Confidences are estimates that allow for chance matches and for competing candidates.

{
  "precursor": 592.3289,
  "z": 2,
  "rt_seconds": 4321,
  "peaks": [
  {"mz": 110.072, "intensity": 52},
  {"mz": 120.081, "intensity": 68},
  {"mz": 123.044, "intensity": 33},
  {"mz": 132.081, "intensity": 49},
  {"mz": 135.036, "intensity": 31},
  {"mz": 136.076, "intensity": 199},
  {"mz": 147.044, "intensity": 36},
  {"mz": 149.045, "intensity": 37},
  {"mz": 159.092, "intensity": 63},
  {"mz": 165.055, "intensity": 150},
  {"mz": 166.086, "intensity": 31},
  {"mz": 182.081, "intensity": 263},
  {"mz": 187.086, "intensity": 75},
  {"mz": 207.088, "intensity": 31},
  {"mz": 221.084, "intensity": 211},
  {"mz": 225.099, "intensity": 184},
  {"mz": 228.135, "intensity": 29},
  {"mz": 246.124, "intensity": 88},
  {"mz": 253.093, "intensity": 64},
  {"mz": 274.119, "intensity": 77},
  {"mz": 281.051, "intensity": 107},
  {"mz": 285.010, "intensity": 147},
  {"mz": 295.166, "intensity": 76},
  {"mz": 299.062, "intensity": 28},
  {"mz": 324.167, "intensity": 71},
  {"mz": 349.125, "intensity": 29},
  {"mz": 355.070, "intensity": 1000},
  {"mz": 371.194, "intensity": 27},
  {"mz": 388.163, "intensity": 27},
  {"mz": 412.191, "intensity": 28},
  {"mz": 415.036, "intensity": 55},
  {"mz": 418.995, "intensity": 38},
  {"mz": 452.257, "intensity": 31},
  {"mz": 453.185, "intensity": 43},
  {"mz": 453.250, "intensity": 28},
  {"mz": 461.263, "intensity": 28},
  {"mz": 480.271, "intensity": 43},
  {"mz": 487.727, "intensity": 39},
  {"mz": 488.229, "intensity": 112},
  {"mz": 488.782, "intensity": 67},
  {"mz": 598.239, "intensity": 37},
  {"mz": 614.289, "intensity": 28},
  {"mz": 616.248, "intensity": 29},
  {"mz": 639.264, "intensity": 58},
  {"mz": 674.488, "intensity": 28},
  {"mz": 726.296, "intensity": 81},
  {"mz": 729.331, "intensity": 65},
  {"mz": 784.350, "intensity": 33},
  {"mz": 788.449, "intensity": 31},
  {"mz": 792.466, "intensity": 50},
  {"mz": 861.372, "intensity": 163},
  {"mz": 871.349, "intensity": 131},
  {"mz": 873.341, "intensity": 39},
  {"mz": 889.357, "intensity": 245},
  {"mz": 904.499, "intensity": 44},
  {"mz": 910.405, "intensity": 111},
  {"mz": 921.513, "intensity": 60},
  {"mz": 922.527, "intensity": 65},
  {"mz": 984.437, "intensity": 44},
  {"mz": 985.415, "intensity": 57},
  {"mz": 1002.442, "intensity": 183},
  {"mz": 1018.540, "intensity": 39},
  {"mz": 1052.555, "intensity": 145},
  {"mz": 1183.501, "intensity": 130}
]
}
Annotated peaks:
225.099  b2
324.167  b3
452.257  b4
792.466  b7
921.513  b8
461.263  b8^2
1052.555  b9
207.088  b2-H2O
904.499  b8-NH3
110.072  immonium H
Best hit: SHVKVLQEML (prob. 0.90)
Matched intensity: 12%
Backbone bonds with an ion: 6 of 9
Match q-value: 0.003
Protein match: ADP-ribosylation factor-binding protein GGA2 (GGA2, Q9UJY4)
Precursor neutral mass: 1182.643 Da

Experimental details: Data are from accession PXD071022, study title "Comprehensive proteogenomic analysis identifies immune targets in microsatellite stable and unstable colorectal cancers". Sample species: Homo sapiens. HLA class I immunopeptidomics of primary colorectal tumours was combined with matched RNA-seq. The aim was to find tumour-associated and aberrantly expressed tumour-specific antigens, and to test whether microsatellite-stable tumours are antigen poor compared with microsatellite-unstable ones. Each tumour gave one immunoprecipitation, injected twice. Sample details: material: primary tumor tissue (colon); clinical group: colorectal adenocarcinoma; extract: HLA class I peptides (W6/32 immunoprecipitation). Undigested sample; no protease applied. The mass spectrometer used for acquisition was Orbitrap Ascend.